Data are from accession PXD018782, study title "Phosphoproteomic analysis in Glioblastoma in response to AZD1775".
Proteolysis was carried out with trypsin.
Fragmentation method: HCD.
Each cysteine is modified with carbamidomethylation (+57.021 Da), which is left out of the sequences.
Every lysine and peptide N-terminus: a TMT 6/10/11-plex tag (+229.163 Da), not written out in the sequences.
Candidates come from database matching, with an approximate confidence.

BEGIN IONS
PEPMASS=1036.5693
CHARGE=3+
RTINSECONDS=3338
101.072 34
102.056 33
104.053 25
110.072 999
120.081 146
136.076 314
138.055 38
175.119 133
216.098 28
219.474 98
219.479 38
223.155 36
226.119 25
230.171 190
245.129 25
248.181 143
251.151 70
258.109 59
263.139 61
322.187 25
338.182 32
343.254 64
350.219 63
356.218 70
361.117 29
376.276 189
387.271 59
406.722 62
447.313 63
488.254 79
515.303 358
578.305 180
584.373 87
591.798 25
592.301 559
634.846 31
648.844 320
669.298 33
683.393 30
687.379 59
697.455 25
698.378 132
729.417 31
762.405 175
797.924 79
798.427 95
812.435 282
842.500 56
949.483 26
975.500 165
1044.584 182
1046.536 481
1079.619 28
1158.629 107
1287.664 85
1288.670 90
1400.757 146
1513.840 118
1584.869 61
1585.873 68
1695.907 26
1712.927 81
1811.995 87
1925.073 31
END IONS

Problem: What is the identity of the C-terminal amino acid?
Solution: Arginine (R).

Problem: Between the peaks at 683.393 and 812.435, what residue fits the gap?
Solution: The gap is 129.042, which matches glutamate (E), residue mass 129.043.

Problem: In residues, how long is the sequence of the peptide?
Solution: 26 residues.

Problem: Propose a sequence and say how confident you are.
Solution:
- LGDPAEYAHLVQAIIENPFLNGEVIR (99%)

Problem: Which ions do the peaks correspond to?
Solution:
y(1)	175.12
y(3)	387.27
y(6)	687.38
y(9)	1044.58
y(10)	1158.63
y(11)	1287.66
y(12)	1400.76
y(13)	1513.84
y(14)	1584.87
y(15)	1712.93
y(16)	1812.00
y(17)	1925.07
b(1)	343.25
b(3)	515.30
b(5)	683.39
b(6)	812.44
b(7)	975.50
b(8)	1046.54
b(9)^2+	592.30
b(10)^2+	648.84
b(11)^2+	698.38
b(12)^2+	762.41
b(13)^2+	797.92
y(15)-17	1695.91
y(23)-17^2+	1288.67
internal HL-28	223.16
internal PF	245.13
internal HL	251.15
internal AHL	322.19
internal HLV	350.22
internal IIE	356.22
internal PAEYAH	669.30
imm(Q)	101.07
imm(E)	102.06
imm(H)	110.07
imm(F)	120.08
imm(Y)	136.08
tag ion	230.17
b(13)^2+ M+1	798.43
y(14) M+1	1585.87

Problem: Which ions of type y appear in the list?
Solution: y1, y3, y6, y9, y10, y11, y12, y13, y14, y15, y16 and y17.

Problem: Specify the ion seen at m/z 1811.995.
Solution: The m/z 1811.995 peak is y(16), meaning the last 16 residues (VQAIIENPFLNGEVIR), charge 1+.

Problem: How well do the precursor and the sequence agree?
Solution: Error +6.6 ppm vs. calculated m/z 1036.5624.

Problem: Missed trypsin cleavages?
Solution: Zero missed sites.